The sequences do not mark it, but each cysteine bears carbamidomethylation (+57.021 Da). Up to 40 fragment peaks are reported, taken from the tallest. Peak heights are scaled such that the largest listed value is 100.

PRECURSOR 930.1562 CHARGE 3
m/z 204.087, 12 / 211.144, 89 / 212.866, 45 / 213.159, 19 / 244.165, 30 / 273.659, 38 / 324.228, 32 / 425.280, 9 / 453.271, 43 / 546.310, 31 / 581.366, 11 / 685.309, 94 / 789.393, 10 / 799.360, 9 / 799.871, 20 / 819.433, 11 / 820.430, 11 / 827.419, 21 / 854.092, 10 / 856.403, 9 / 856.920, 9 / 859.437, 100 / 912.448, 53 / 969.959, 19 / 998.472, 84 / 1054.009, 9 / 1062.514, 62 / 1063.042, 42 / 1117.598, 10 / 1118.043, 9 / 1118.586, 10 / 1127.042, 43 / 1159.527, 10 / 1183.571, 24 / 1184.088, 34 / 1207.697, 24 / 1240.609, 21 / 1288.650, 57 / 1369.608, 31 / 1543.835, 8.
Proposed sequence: LVPLLEKGDIIIDGGNSEYTDTNRR, high
PTMs: none
Molecular formula: C120H198N34O42
Calculated monoisotopic mass: 2787.4403 Da
Mass error: +2.3 ppm
Intensity explained: 71%
Protein: 6-phosphogluconate dehydrogenase, decarboxylating (DPMN_119591, A0A9D4GMA0)
Position in protein: 90-114
Species: Dreissena polymorpha
Stretches of unproven order: L1-V2, P3-L4, I12-D13, G14-D21, T22-R25
Peak labels: {"y23 3+": 859.437, "y12 2+": 685.309, "int. PL": 211.144, "y18 2+": 998.472, "y19 2+": 1062.514, "y23 2+": 1288.650, "y16 2+": 912.448, "int. PLLE": 453.271, "y20 2+": 1127.042, "y4 2+": 273.659, "int. PLL": 324.228, "y4": 546.310, "y12": 1369.608, "y21 2+": 1183.571, "y17 2+": 969.959, "b2": 213.159, "int. PLLEK": 581.366, "y20-H2O 2+": 1118.043, "y19-NH3 2+": 1054.009, "y14 2+": 799.360}

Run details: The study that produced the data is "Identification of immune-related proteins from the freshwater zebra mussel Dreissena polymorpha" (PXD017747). The sample originates from Dreissena polymorpha. Protease used: trypsin. Instrument for these spectra: Q Exactive HF.